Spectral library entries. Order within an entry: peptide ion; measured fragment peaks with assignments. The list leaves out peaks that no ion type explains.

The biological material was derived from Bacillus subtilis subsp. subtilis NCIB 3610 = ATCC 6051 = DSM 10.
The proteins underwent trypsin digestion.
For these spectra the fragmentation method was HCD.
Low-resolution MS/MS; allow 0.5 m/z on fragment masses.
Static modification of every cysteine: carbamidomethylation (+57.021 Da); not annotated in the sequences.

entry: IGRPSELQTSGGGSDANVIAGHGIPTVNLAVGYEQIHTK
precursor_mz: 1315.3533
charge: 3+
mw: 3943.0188
mz_values: [248.24, 327.37, 367.22, 385.21, 386.19, 498.20, 626.31, 640.22, 755.23, 814.38, 864.12, 881.50, 975.56, 982.43, 1017.61, 1053.16, 1069.46, 1074.50, 1075.59, 1081.73, 1138.48]
intensity_values: [3, 8, 7, 19, 2, 6, 4, 4, 3, 9, 10, 3, 18, 2, 4, 15, 2, 7, 3, 45, 100]
assignment: ["y2+", "b3+", "y3-H2O+", "y3+", "y3+ 13C", "y4+", "y5+", "b6+", "y6+", "b17++", "b18++", "b8+", "y8+ or b21-H2O++", "b9+", "y19++", "b22++ or y20++", "b10+", "y9+", "y9+ 13C", "b23++", "b24++"]
P(correct): 0.99

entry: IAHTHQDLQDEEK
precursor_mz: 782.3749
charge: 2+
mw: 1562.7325
mz_values: [258.14, 276.18, 294.16, 304.21, 322.14, 387.15, 395.25, 405.08, 406.05, 423.21, 458.65, 520.16, 532.17, 542.26, 560.15, 580.37, 644.73, 648.25, 681.44, 688.24, 690.45, 709.48, 716.91, 726.05, 761.32, 773.56, 803.36, 876.33, 916.34, 987.36, 1004.39, 1005.50, 1044.53, 1045.65, 1141.49, 1159.51, 1160.52]
intensity_values: [27, 38, 6, 7, 61, 24, 7, 33, 5, 32, 5, 27, 10, 6, 12, 23, 14, 13, 48, 11, 83, 14, 10, 38, 30, 100, 25, 20, 15, 13, 19, 7, 14, 6, 56, 21, 9]
assignment: ["y2-H2O+", "y2+", "a3+", "b3-H2O+", "b3+", "y3-H2O+", "a4+", "y3+", "y3+ 13C", "b4+", "b8++", "y4+", "a5+", "b5-H2O+", "b5+", "b10++", "b11++", "y5+", "y11-H2O++", "b6+", "y11++", "b12++", "y12-H2O++", "y12++", "y6+", "precursor-H2O++", "b7+", "y7+", "b8+", "y8-NH3+", "y8+", "y8+ 13C", "b9+", "b9+ 13C", "y9+", "b10+", "b10+ 13C"]
P(correct): 0.99

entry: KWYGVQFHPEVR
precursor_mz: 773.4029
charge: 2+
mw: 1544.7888
mz_values: [257.15, 274.15, 298.18, 315.15, 478.26, 500.19, 501.12, 535.23, 637.14, 764.64, 765.33, 784.36, 912.39, 1068.54]
intensity_values: [16, 68, 42, 32, 16, 100, 41, 15, 35, 33, 40, 30, 31, 41]
assignment: ["y2-NH3+", "y2+", "b2-NH3+", "b2+", "b3+", "y4+", "y4+ 13C", "b4+", "y5+ or b10++", "precursor-H2O++", "precursor-NH3++", "y6+", "y7+", "y9+"]
P(correct): 0.98

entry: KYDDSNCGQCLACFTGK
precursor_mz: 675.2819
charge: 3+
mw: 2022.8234
mz_values: [203.99, 305.17, 452.14, 612.14, 683.24, 684.27, 796.30, 956.35]
intensity_values: [36, 41, 33, 27, 100, 28, 32, 35]
assignment: ["y2+", "y3+", "y4+", "y5+", "y6+", "y6+ 13C", "y7+", "y8+"]
P(correct): 0.99

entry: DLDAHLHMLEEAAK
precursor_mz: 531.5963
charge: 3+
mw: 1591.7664
mz_values: [201.08, 218.19, 229.18, 272.16, 289.20, 344.17, 400.20, 401.95, 418.21, 521.30, 547.15, 552.20, 588.33, 589.93, 625.47, 652.85, 660.22, 661.35, 665.40, 682.97, 791.32, 792.32, 802.36, 928.45, 929.57, 1041.48, 1042.55]
intensity_values: [100, 10, 15, 4, 9, 7, 4, 8, 7, 5, 11, 4, 5, 20, 22, 7, 13, 4, 6, 76, 13, 4, 7, 18, 9, 8, 4]
assignment: ["a2+", "y2+", "b2+", "y3-NH3+", "y3+", "b3+", "y4-H2O+", "b7++", "y4+", "y9++", "y5+", "b5+", "b10++", "y10++", "y11++", "b11++", "y6+", "y6+ 13C", "b6+", "y12++", "y7+", "y7+ 13C", "b7+", "y8+", "y8+ 13C", "y9+", "y9+ 13C"]
P(correct): 0.99